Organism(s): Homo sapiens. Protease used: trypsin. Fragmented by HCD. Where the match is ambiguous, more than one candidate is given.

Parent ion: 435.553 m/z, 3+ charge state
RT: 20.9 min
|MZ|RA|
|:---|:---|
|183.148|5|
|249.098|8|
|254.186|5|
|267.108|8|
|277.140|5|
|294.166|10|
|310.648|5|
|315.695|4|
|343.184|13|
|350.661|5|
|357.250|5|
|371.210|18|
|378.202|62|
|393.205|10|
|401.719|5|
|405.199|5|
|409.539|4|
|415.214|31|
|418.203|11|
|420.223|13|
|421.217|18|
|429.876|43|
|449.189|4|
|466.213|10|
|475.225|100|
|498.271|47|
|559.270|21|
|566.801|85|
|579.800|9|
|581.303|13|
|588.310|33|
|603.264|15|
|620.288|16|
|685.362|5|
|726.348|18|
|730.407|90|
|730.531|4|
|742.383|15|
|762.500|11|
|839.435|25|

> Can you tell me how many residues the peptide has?
Residue count: 11.

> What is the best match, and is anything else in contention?
  (carb)-EHRPGPIGNER | almost certain

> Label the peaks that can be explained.
294.17 int. HR | 310.65 b5^2 | 343.18 y6^2 | 350.66 b6-17^2 | 378.20 y10^3 | 418.20 y3 | 420.22 y8^2 | 429.88 p-17^3 | 449.19 b3-17 | 466.21 b3 | 475.23 y4 | 498.27 y9^2 | 566.80 y10^2 | 588.31 y5 | 603.26 b5-17 | 620.29 b5 | 685.36 y6 | 742.38 y7 | 839.44 y8